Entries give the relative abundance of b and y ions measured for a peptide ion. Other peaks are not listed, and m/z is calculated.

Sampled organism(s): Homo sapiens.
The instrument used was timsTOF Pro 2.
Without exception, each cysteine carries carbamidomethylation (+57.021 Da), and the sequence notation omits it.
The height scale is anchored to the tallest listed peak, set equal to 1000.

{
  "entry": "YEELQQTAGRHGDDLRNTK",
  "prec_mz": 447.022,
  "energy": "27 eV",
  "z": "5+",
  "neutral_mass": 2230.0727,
  "MZ": [293.113,316.198,422.156,459.736,518.305,528.265,631.389,634.826,657.315,670.345,861.442,918.464],
  "relInt": [281,1000,500,607,315,686,416,697,270,573,461,298],
  "ann": ["b2","y5 2+","b3","y8 2+","y4","y9 2+","y5","y11 2+","b11 2+","y12 2+","y7","y8"]
}

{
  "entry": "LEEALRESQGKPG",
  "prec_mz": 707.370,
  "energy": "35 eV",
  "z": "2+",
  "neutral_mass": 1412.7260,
  "MZ": [243.134,358.208,372.177,556.298,702.342,858.443,928.473,1042.564,1056.532,1113.553,1171.607,1241.648],
  "relInt": [445,1000,469,354,500,555,421,256,585,415,408,122],
  "ann": ["b2","y4","b3","b5","y7","y8","b8","y10","b9","b10","y11","b11"]
}

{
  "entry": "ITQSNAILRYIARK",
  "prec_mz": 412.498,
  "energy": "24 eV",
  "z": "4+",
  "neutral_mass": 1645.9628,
  "MZ": [374.251,403.753,460.295,487.335,516.837,552.356,609.378,637.367,652.893,716.923],
  "relInt": [500,610,866,415,1000,756,463,683,726,799],
  "ann": ["y3","y6 2+","y7 2+","y4","y8 2+","y9 2+","y10 2+","b11 2+","y11 2+","y12 2+"]
}

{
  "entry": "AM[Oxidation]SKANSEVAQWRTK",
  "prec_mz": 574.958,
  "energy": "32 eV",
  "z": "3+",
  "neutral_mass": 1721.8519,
  "MZ": [248.160,306.112,509.277,552.793,619.287,706.319,709.381,738.357,1005.467,1017.548,1104.580],
  "relInt": [653,407,565,746,218,269,1000,431,208,231,412],
  "ann": ["y2","b3","y8 2+","y9 2+","b6","b7","y12 2+","b13 2+","b10","y8","y9"]
}

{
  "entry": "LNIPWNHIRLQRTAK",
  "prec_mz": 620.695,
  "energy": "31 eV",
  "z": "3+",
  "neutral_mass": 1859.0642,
  "MZ": [228.134,341.218,618.868,624.350,711.907,716.441,760.434,816.976,857.487,873.997,985.627],
  "relInt": [366,279,194,53,479,134,1000,221,247,597,106],
  "ann": ["b2","b3","y10 2+","b5","y11 2+","y6","y12 2+","y13 2+","b14 2+","y14 2+","y8"]
}

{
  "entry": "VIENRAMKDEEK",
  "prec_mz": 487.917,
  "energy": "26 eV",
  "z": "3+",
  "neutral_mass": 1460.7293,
  "MZ": [213.160,405.198,503.753,520.225,529.277,560.774,593.798,625.296,648.320,658.319,681.838,779.360,814.424,850.398,1006.499],
  "relInt": [192,354,228,240,495,324,461,1000,233,349,740,98,55,114,119],
  "ann": ["b2","y3","y8 2+","y4","b9 2+","y9 2+","b10 2+","y10 2+","y5","b11 2+","y11 2+","y6","b7","y7","y8"]
}

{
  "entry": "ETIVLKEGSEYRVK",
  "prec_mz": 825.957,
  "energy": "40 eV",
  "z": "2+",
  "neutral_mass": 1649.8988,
  "MZ": [344.182,443.250,556.334,565.346,684.429,694.388,781.420,813.472,838.442,870.493,967.484,1086.568,1095.579,1208.663,1307.732],
  "relInt": [542,949,966,602,1000,661,1000,424,610,288,271,322,636,339,203],
  "ann": ["b3","b4","b5","y4","b6","y5","y6","b7","y7","b8","y8","b10","y9","y10","y11"]
}